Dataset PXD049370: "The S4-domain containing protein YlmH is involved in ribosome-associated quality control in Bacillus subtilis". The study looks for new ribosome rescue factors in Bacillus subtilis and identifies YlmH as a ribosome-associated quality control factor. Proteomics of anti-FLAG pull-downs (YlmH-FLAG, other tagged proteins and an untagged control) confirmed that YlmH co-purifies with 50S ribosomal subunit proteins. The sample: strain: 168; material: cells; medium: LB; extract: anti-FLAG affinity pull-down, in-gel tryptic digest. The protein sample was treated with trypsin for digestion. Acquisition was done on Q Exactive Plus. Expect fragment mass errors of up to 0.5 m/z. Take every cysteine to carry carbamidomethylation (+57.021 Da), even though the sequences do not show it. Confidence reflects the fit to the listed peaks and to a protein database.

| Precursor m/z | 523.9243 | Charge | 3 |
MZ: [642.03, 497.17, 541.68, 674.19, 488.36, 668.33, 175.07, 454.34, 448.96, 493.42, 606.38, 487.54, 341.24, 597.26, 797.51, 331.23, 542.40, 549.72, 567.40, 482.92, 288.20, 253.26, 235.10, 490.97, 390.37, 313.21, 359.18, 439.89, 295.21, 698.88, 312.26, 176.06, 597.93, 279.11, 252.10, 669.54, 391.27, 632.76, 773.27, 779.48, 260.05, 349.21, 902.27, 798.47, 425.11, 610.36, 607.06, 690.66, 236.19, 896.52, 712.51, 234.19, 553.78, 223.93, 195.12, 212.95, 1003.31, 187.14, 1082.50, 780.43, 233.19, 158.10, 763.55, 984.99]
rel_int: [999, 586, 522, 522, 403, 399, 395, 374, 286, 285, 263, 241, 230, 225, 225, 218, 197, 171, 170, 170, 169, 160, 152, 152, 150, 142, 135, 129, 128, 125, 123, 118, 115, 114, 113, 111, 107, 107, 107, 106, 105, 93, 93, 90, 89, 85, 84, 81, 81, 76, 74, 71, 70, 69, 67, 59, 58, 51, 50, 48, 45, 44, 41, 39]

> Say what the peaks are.
b(2)	288.20
a(3)	331.23
y(3)	341.24
b(3)	359.18
y(8)-H2O^2+	439.89
y(8)^2+	448.96
y(4)	454.34
b(4)	488.36
b(9)-H2O^2+	493.42
y(10)^2+	541.68
y(5)	567.40
y(11)^2+ or b(11)-H2O^2+	606.38
y(12)^2+	642.03
y(6)	668.33
b(6)	674.19
y(13)^2+	698.88
b(13)^2+	712.51
b(7)	773.27
y(7)-H2O	779.48
y(7)	797.51
y(7) M+1	798.47
y(8)	896.52
b(8)	902.27
b(9)	1003.31
y(10)	1082.50

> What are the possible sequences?
#1 (ac)-MNAEGEVETILGHK [90%]

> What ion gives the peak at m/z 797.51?
The m/z 797.51 peak is y(7), meaning the last 7 residues (ETILGHK), charge 1+.

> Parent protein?
Ribonuclease R (rnr, O32231), residues 192 to 205.

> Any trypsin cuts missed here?
Zero missed sites.